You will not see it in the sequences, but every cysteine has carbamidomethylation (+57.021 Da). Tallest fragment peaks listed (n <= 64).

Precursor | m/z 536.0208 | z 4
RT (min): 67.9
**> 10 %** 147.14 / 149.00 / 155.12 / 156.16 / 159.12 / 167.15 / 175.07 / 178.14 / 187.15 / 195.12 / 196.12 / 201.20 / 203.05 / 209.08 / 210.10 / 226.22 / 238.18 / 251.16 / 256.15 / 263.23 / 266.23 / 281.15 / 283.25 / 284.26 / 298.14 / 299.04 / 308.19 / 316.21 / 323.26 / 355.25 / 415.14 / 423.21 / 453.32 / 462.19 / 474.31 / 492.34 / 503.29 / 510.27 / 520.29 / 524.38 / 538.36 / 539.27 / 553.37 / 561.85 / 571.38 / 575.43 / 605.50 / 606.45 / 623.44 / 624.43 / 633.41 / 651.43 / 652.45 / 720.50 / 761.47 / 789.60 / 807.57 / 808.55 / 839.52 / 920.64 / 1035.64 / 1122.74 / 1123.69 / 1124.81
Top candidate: GHLDDLPGTLSDLSDLHAHK
Conf.: secure
Alternatives: n/a
Elemental formula: C92H145N27O32
Matched intensity: 53%
Backbone bonds with an ion: 15 of 19
Matched peaks: y1 = 147.14, a2 = 167.15, b2 = 195.12, y2-H2O = 266.23, y2 = 284.26, b3 = 308.19, y3 = 355.25, b4 = 423.21, y4-H2O = 474.31, y4 = 492.34, b10²⁺ or a5 = 510.27, b5-H2O = 520.29, b5 = 538.36, b5 isotope = 539.27, y10²⁺ = 561.85, y5 = 605.50, b6-H2O = 633.41, b6 = 651.43, b6 isotope = 652.45, y6 = 720.50, y7 = 807.57, y7 isotope = 808.55, y8 = 920.64, y9 = 1035.64, y10 = 1122.74, y10 isotope = 1123.69

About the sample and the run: The sample was digested using trypsin. Precursor fragmentation: HCD. Low-resolution MS/MS; allow 0.5 m/z on fragment masses.